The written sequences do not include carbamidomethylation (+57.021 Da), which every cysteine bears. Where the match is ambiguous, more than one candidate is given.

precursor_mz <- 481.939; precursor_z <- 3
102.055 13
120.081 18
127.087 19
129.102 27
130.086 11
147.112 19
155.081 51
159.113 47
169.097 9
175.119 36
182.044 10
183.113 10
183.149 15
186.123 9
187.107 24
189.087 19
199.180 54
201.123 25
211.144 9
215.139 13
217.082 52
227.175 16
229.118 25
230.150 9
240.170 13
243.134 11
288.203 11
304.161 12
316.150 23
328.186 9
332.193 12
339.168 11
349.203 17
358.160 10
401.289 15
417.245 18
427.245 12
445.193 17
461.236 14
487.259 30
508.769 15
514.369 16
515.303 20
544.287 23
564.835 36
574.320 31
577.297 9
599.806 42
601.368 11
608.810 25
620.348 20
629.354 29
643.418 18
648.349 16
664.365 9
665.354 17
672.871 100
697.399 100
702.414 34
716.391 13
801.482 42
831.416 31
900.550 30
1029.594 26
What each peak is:
147.112 → y1
332.193 → y3
461.236 → y4
574.320 → y5
702.414 → y6
801.482 → y7
900.550 → y8
1029.594 → y9
515.303 → y9^2
564.835 → y10^2
629.354 → y11^2
672.871 → y12^2
187.107 → b2
316.150 → b3
129.102 → y1-H2O
130.086 → y1-NH3
201.123 → y2-NH3
620.348 → y11-H2O^2
664.365 → y12-NH3^2
169.097 → b2-H2O
159.113 → a2
328.186 → internal-VEV
358.160 → internal-EVE
445.193 → internal-SEVE
102.055 → immonium E
Peptide: VSEVEVVKLENAK, 0.99
Elemental formula: C63H110N16O22 | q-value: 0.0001 | Order taken from the database: N11-A12

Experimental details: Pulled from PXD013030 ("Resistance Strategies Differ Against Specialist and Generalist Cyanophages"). Conditions of this sample: organism: Synechococcus; treatment: cyanophage infection. The sample was digested using trypsin. Fragment spectra were generated by HCD and measured on Q Exactive.